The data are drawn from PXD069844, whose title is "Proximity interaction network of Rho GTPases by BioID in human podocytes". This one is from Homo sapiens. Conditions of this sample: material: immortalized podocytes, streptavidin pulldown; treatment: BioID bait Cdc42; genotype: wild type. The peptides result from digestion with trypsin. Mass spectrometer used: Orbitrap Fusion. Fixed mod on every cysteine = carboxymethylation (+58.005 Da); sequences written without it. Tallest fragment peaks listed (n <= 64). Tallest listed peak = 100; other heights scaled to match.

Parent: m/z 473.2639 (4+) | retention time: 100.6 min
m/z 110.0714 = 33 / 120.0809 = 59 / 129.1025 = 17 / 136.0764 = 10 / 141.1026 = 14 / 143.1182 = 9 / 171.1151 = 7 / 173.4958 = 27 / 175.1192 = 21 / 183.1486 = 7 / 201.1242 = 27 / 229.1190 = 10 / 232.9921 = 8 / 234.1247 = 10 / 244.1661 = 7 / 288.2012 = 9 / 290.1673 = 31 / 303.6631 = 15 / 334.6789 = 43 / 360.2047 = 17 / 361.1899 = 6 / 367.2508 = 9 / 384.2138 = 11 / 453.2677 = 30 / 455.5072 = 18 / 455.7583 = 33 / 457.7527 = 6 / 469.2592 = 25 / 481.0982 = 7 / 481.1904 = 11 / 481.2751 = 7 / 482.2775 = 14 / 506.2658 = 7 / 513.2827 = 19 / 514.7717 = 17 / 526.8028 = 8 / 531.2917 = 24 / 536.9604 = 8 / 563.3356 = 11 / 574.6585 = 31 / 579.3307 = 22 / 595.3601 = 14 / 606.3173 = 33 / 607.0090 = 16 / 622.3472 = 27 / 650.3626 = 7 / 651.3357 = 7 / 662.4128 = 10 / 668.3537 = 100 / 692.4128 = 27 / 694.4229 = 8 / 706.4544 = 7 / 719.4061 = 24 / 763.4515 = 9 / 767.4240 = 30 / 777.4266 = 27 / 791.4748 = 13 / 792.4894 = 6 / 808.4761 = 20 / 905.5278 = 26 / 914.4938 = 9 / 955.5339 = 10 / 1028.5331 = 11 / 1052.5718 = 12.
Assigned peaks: [(175.1192, "y1 +R"), (288.2012, "y2 +L"), (531.2917, "y4 +T(fo)N"), (668.3537, "y5 +H"), (334.6789, "y5++"), (767.4240, "y6 +V"), (384.2138, "y6++"), (914.4938, "y7 +F"), (457.7527, "y7++"), (1028.5331, "y8 +N"), (514.7717, "y8++"), (536.9604, "y13+++"), (574.6585, "y14+++ +I"), (607.0090, "y15+++ +P"), (455.5072, "y15++++"), (650.3626, "b6"), (763.4515, "b7 +I"), (513.2827, "y4-H2O"), (651.3357, "y5-NH3"), (506.2658, "y8-NH3++"), (141.1026, "a2"), (201.1242, "int(DI-CO)"), (229.1190, "int(DI)"), (361.1899, "int(VNF)"), (367.2508, "int(PIR)"), (482.2775, "int(IRPD)"), (579.3307, "int(PIRPD)"), (692.4128, "int(PIRPDI)"), (110.0714, "imm(H)"), (120.0809, "imm(F)"), (455.7583, "y15++++ isotope")]
Putative peptide: APIRPDIVNFVHT(fo)NLR (high, 85%); or something else (very low, 15%)
Modified residues: formylation on T13 | Molecular formula: C85H136N26O23 | Theoretical neutral mass: 1889.0272 Da | Source protein: Large ribosomal subunit protein uL4 (RPL4, P36578) | Residues: 30-45 | Organism: Homo sapiens | Observed mass: 1889.026 Da | Stretches of unproven order: R4-D6, T13-N14